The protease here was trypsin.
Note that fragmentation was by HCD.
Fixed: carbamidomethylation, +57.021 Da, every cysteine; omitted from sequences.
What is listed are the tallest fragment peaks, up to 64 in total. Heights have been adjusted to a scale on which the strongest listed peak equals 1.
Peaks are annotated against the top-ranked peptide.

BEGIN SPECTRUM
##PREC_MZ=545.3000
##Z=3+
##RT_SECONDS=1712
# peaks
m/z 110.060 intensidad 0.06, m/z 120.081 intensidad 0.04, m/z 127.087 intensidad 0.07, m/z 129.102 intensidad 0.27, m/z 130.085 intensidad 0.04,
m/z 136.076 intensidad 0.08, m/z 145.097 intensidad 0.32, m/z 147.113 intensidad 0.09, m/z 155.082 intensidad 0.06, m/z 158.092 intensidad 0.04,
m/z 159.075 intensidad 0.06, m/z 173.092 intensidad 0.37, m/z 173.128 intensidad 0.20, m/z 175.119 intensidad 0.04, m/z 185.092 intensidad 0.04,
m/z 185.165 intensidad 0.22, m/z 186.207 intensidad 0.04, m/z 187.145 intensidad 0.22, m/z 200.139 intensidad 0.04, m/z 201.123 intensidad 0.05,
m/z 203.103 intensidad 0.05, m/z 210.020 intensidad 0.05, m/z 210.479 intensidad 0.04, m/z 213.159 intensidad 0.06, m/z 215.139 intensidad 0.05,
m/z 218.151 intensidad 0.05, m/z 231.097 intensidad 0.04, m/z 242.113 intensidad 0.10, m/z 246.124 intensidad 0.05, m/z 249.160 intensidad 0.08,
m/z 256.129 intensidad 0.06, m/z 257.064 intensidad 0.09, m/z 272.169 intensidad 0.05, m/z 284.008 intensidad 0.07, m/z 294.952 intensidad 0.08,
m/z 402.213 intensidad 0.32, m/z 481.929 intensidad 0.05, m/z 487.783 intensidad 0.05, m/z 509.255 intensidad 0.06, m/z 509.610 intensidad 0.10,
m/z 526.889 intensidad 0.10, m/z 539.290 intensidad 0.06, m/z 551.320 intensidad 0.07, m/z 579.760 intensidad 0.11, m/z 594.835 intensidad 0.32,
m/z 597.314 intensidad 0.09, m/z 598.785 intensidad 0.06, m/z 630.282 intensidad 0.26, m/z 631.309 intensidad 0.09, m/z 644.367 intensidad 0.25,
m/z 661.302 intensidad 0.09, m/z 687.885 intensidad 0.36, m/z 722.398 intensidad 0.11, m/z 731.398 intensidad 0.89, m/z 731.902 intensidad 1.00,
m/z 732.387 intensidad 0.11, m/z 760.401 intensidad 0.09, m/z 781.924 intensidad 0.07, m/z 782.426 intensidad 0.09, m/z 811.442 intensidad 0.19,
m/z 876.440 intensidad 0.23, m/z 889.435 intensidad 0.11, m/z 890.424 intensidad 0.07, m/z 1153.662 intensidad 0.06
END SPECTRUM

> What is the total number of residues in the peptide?
Length: 16 residues.

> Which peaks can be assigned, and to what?
147.113 y1, 218.151 y2, 551.320 y10++, 594.835 y11++, 644.367 y12++, 687.885 y13++, 731.398 y14++, 781.924 y15++, 173.092 b2, 129.102 y1-H2O, 130.085 y1-NH3, 200.139 y2-H2O, 201.123 y2-NH3, 722.398 y14-H2O++, 155.082 b2-H2O, 242.113 b3-H2O, 145.097 a2, 539.290 p-H2O+++, 731.902 y14++ iso1, 782.426 y15++ iso1

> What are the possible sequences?
ATSSVSQAGKELEKAK
Confidence in the match: secure

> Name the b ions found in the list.
b2.

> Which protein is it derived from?
Cas scaffolding protein family member 4 (CASS4, Q9NQ75), residues 355 to 370.

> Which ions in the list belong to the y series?
y1, y2, y10, y11, y12, y13, y14 and y15.